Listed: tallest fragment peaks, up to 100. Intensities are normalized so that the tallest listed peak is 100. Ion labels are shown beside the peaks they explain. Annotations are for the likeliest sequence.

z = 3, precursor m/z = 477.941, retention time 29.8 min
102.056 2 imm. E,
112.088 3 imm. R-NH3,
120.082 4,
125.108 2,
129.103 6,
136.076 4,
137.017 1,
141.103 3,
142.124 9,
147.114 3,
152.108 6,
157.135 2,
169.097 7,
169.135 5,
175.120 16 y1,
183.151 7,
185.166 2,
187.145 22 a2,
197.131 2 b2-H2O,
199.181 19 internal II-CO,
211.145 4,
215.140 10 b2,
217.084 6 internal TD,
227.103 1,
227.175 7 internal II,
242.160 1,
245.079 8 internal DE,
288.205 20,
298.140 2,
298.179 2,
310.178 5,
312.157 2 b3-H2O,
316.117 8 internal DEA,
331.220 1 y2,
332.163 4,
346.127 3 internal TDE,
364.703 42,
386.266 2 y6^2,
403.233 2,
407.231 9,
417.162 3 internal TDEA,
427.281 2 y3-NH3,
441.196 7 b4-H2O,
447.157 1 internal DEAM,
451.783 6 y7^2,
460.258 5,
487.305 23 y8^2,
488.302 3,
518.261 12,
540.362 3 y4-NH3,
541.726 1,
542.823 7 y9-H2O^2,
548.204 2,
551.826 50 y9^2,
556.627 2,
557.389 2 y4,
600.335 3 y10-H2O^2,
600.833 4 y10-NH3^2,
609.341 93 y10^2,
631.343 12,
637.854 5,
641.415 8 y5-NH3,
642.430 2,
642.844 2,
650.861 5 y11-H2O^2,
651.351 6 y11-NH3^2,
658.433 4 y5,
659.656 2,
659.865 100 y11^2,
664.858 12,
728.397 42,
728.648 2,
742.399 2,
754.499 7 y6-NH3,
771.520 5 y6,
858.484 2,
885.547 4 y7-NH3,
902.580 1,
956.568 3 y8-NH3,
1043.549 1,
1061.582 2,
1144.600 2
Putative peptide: LTDEAMLTIIRR [99%]
Calculated mass: 1430.7915 Da; Bond coverage: 10 of 11; Protein: Lon protease (lon, A0A4P6HRY7); Residues: 536-547; Observed mass: 1430.801 Da; Order not shown by the fragments: none

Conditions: Digestion enzyme: trypsin. The measurements used Orbitrap Exploris 480 as the mass spectrometer and HCD for fragmentation.